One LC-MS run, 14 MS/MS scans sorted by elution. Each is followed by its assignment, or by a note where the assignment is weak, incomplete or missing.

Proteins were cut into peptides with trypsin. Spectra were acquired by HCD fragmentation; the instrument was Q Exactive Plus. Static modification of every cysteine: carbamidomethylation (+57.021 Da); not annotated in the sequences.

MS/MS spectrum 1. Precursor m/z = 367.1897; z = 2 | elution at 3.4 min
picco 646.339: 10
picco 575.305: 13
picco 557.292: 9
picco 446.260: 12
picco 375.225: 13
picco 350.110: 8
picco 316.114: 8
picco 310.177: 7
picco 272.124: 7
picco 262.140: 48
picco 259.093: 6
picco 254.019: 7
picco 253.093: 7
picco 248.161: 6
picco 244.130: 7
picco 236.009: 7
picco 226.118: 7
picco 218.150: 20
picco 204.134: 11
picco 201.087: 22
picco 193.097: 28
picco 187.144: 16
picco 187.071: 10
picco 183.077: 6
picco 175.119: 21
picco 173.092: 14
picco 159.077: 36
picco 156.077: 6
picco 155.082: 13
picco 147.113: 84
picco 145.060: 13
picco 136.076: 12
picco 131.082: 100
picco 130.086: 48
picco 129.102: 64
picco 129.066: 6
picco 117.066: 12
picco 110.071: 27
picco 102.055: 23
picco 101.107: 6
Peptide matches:
- SAELGEK: 30%
- SGE[Methyl]EVAK: 5%
Measured neutral mass: 732.365 Da
Identified fragments (best match):
- 101.107: immonium K
- 102.055: immonium E
- 129.102: y1-H2O
- 130.086: y1-NH3
- 131.082: a2
- 147.113: y1
- 159.077: b2
- 446.260: y4
- 557.292: y5-H2O
- 575.305: y5
- 646.339: y6

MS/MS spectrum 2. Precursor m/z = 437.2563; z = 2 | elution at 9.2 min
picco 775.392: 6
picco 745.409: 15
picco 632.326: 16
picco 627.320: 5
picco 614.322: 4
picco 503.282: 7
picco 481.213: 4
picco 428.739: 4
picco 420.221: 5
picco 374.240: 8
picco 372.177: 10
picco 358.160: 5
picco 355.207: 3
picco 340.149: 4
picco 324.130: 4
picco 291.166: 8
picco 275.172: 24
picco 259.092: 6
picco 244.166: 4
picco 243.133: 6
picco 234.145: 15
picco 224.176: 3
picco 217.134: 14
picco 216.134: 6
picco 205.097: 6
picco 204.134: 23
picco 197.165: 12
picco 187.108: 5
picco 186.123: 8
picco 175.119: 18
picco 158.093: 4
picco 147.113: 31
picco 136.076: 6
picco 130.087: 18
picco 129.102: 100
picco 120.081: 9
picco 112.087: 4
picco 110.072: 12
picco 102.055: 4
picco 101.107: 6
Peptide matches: no confident match
Measured neutral mass: 872.498 Da

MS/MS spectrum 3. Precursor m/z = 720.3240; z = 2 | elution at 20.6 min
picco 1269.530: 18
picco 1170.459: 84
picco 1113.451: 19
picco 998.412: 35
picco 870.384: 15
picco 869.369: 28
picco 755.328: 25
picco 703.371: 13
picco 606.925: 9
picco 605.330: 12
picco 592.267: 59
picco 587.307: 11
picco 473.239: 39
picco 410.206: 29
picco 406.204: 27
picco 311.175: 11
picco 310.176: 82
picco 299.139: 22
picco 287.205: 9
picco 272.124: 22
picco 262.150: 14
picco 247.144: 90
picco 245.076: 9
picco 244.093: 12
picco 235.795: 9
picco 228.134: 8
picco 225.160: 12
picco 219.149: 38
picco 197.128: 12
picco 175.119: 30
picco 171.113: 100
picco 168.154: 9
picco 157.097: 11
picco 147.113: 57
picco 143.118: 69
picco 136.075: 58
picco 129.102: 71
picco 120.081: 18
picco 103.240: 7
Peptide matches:
- VAVGDENYGEGSSR: 99%
Precursor mass error: +0.7 ppm; Intensity explained: 58%; Measured neutral mass: 1438.633 Da
Identified fragments:
- 129.102: int. VG-CO
- 136.075: immonium Y
- 143.118: a2
- 157.097: int. VG
- 171.113: b2
- 175.119: y1
- 228.134: int. AVG
- 244.093: int. EN
- 245.076: int. DE
- 262.150: y2
- 272.124: int. VGD
- 406.204: y4
- 592.267: y6
- 755.328: y7
- 869.369: y8
- 998.412: y9
- 1113.451: y10
- 1170.459: y11
- 1269.530: y12

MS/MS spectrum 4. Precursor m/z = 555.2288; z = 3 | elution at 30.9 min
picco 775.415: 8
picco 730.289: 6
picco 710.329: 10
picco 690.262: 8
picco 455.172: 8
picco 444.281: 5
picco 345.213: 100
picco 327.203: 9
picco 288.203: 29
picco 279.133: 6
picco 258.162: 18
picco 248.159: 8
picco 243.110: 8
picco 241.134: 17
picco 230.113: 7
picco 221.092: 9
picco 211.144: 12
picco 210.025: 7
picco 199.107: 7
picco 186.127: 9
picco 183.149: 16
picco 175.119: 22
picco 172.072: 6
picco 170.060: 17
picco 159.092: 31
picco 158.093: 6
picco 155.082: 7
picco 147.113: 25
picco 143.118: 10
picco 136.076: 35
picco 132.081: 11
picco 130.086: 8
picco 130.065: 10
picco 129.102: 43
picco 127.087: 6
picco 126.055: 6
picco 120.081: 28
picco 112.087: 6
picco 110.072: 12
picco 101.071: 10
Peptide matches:
- WVAVGDENYGEGSSR + a calcium ion in place of two protons (+37.947 Da) (site open): 40%
Measured neutral mass: 1662.665 Da
Identified fragments:
- 112.087: immonium R-NH3
- 136.076: immonium Y
- 158.093: y1-NH3
- 159.092: immonium W
- 175.119: y1
- 258.162: a2
- 730.289: y14-H2O(2+)

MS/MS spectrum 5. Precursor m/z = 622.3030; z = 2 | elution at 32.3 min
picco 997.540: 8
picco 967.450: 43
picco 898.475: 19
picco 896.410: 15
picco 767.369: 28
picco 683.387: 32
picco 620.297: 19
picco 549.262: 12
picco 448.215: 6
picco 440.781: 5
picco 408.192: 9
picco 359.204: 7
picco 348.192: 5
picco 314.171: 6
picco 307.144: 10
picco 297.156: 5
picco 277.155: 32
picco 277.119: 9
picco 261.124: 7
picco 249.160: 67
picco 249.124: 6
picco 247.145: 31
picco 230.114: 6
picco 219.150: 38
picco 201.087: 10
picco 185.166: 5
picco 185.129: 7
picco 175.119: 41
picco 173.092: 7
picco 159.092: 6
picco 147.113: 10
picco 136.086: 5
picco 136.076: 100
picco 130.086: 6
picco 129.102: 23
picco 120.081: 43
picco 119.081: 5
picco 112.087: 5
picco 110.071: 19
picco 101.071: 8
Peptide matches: no confident match
Measured neutral mass: 1242.591 Da

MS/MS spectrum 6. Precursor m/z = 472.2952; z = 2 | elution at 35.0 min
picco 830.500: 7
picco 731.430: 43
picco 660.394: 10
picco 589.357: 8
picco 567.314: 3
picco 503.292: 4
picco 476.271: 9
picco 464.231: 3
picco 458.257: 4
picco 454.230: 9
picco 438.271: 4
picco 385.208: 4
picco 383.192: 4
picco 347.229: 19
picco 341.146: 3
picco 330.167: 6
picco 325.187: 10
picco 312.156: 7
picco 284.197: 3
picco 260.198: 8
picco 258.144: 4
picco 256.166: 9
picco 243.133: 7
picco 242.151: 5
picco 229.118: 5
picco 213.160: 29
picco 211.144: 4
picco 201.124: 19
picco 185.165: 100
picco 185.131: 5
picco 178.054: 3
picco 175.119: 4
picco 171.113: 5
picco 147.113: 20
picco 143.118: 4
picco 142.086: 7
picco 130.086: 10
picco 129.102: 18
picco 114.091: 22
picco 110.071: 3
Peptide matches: unknown
Measured neutral mass: 942.576 Da

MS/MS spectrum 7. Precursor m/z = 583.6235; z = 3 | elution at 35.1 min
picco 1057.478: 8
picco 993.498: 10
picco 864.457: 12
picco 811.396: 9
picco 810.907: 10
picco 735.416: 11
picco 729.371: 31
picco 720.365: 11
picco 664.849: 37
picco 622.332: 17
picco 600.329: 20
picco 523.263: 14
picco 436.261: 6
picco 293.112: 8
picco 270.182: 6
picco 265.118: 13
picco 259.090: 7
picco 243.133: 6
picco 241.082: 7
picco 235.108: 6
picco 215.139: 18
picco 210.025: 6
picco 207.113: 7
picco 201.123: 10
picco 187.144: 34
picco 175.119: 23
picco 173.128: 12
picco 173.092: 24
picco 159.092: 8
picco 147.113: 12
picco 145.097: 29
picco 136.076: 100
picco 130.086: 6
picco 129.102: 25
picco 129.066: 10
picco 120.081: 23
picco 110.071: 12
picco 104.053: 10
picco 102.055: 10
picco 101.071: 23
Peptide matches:
- GAYEEGQE[Methyl]QLEAVRR: 30%
Measured neutral mass: 1747.849 Da
Identified fragments:
- 101.071: a2
- 102.055: immonium E
- 129.066: b2
- 136.076: immonium Y
- 175.119: y1
- 207.113: int. AY-CO
- 215.139: int. LE-CO
- 235.108: int. AY
- 241.082: int. EE-H2O
- 243.133: int. LE
- 259.090: int. EE
- 265.118: int. YE-CO
- 293.112: int. YE
- 436.261: y7(2+)
- 600.329: y10(2+)
- 664.849: y11(2+)
- 720.365: y12-H2O(2+)
- 729.371: y12(2+)
- 810.907: y13(2+)

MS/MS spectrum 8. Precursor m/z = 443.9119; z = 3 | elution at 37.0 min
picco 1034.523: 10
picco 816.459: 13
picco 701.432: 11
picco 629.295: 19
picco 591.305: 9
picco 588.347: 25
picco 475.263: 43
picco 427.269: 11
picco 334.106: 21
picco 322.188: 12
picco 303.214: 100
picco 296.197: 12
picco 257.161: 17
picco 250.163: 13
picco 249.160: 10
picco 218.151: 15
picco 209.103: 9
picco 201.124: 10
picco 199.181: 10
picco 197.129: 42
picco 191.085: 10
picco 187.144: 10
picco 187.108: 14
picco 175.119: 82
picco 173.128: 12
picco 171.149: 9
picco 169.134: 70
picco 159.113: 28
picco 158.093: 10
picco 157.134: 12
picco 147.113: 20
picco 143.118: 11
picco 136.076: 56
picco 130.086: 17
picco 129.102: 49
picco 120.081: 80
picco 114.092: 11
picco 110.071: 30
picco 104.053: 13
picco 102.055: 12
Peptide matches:
- PVVSMDLIGDKR: 99%
Precursor mass error: +1.2 ppm; Intensity explained: 53%; Measured neutral mass: 1328.714 Da
Identified fragments:
- 104.053: immonium M
- 158.093: y1-NH3
- 159.113: int. VS-CO
- 169.134: a2
- 175.119: y1
- 187.108: int. VS
- 197.129: b2
- 296.197: b3
- 303.214: y2
- 334.106: int. SMD
- 475.263: y4
- 588.347: y5
- 629.295: b6
- 701.432: y6
- 816.459: y7
- 1034.523: y9

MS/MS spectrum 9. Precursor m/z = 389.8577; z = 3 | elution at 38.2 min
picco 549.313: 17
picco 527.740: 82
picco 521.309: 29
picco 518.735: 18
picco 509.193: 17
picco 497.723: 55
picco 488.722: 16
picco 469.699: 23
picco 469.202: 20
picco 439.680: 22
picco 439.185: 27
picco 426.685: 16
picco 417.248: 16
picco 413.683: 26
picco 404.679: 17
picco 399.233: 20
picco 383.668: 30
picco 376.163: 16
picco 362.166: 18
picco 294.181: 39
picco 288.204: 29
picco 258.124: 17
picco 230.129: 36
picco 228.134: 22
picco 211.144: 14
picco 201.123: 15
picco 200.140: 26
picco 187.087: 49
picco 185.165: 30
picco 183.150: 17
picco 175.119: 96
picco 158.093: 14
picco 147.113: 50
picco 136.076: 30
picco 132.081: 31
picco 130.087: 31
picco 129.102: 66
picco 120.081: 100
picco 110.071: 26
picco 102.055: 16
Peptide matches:
- IVELEEELR plus a calcium ion in place of two protons (+37.947 Da), site not determined: 90%
Measured neutral mass: 1166.551 Da
Identified fragments:
- 102.055: immonium E
- 158.093: y1-NH3
- 175.119: y1
- 185.165: a2
- 288.204: y2
- 399.233: y3-H2O
- 404.679: y6-H2O(2+)
- 413.683: y6(2+)
- 417.248: y3
- 469.202: y7-H2O(2+)
- 469.699: y7-H2O(2+) M+1
- 509.193: int. VELE[Cation:Ca]
- 518.735: y8-H2O(2+)
- 527.740: y8(2+)

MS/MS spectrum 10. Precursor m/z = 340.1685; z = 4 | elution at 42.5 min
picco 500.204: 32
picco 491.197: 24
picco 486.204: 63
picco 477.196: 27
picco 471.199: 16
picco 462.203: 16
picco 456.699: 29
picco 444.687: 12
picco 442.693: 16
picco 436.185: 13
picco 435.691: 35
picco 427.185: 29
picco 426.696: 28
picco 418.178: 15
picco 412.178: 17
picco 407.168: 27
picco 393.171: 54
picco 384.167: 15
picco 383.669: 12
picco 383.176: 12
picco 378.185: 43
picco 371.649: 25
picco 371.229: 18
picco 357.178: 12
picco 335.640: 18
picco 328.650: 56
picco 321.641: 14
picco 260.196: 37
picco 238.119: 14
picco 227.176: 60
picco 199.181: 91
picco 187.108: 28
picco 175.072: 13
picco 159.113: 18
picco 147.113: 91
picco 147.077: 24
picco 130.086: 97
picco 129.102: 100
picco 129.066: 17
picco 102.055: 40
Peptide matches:
- VSSTLSGLEGELK + a calcium ion in place of two protons (+37.947 Da) (site open): 40%
Measured neutral mass: 1356.645 Da
Identified fragments:
- 102.055: immonium E
- 129.102: y1-H2O
- 130.086: y1-NH3
- 147.113: y1
- 159.113: a2
- 187.108: b2
- 260.196: y2
- 357.178: b4-H2O
- 371.229: y3-H2O
- 383.176: y7-H2O(2+)
- 383.669: y7-NH3(2+)
- 426.696: y8-H2O(2+)
- 427.185: y8-NH3(2+)
- 435.691: y8(2+)

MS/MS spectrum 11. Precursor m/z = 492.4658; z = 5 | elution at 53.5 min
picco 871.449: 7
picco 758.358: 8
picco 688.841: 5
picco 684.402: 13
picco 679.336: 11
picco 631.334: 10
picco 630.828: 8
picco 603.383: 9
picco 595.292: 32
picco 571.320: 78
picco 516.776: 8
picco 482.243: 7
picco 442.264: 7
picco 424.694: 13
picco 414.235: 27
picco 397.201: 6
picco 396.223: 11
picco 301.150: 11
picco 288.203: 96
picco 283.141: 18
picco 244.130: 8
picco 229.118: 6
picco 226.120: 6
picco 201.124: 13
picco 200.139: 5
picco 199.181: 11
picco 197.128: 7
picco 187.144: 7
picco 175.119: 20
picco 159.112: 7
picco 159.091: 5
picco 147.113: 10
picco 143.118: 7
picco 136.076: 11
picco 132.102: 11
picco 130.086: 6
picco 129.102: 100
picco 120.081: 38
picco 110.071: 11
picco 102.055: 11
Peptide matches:
- AKEIVPGDLVEVSVGDKIPADIR + a potassium ion in place of a proton (+37.956 Da) (site open): 40%
Measured neutral mass: 2457.293 Da
Identified fragments:
- 102.055: immonium E
- 175.119: y1
- 197.128: int. VP
- 200.139: b2
- 201.124: int. VE-CO
- 229.118: int. VE
- 244.130: int. DK
- 288.203: y2
- 301.150: int. GDK
- 414.235: int. GDKI
- 424.694: b8(2+)
- 442.264: b4
- 571.320: y5
- 595.292: b11(2+)
- 679.336: b13-H2O(2+)
- 684.402: y6

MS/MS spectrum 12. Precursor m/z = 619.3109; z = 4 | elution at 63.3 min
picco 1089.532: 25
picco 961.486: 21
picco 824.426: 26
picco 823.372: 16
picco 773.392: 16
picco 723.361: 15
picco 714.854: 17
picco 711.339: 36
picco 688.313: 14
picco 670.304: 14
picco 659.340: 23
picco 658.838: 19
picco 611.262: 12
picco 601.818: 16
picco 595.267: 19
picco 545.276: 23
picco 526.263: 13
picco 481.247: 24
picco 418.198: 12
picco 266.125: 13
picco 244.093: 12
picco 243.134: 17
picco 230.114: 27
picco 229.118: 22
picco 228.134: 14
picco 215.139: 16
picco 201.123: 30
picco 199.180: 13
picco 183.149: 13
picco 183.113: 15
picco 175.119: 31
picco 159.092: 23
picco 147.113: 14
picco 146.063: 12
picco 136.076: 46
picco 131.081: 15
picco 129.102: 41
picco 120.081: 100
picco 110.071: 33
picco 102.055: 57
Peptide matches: no reliable match
Measured neutral mass: 2473.214 Da

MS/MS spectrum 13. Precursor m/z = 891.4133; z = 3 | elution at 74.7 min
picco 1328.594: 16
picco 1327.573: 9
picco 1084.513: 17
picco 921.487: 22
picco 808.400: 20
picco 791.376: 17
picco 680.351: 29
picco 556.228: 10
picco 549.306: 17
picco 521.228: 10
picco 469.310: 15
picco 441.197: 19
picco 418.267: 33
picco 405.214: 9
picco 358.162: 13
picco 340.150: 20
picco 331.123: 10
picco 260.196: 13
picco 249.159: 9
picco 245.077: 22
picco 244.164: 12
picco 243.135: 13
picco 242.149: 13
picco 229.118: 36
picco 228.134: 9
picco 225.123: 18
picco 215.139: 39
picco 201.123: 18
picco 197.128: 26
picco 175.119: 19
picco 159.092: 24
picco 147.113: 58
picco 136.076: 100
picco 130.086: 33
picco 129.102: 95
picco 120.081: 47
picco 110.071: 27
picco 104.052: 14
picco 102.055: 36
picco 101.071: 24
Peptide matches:
- EIDTNMNGQVELDEYLQMMSAIK: 90%
Precursor mass error: +0.0 ppm; Intensity explained: 79%; Measured neutral mass: 2671.218 Da
Identified fragments:
- 101.071: immonium Q
- 102.055: a1
- 104.052: immonium M
- 129.102: y1-H2O
- 130.086: y1-NH3
- 136.076: immonium Y
- 147.113: y1
- 201.123: y4-NH3(2+)
- 215.139: a2
- 225.123: b2-H2O
- 228.134: int. QV
- 229.118: int. ID
- 242.149: int. LQ
- 243.135: b2
- 245.077: int. DE
- 260.196: y2
- 331.123: int. DTN
- 340.150: b3-H2O
- 358.162: b3
- 405.214: int. YLQ
- 418.267: y4
- 441.197: b4-H2O
- 521.228: int. LDEY
- 549.306: y5
- 556.228: b5-NH3
- 680.351: y6
- 791.376: y7-NH3
- 808.400: y7
- 921.487: y8
- 1327.573: b12-NH3

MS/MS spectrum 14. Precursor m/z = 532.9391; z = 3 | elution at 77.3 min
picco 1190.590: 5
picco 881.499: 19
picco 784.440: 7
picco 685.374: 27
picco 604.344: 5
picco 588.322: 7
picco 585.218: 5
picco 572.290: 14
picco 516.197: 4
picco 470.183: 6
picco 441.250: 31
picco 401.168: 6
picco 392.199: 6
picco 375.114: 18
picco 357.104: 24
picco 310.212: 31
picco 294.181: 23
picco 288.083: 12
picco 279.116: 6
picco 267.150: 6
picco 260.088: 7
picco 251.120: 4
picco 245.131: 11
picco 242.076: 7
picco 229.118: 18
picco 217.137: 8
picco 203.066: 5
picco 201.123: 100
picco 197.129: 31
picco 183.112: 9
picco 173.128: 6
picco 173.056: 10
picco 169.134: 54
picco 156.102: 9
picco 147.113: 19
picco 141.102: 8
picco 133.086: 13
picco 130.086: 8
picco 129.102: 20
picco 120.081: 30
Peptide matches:
- EIN[Deamidated]GDSVPVLMFFK: 90%
Precursor mass error: +3.1 ppm; Intensity explained: 46%; Measured neutral mass: 1595.795 Da
Identified fragments:
- 120.081: immonium F
- 129.102: y1-H2O
- 130.086: y1-NH3
- 147.113: y1
- 242.076: int. GDS-H2O
- 260.088: int. GDS
- 288.083: int. N[Deamidated]GD
- 294.181: y2
- 310.212: int. PVL
- 375.114: int. N[Deamidated]GDS
- 392.199: int. LMF
- 401.168: int. IN[Deamidated]GD
- 441.250: y3
- 572.290: y4
- 588.322: int. PVLMF
- 685.374: y5
- 784.440: y6
- 881.499: y7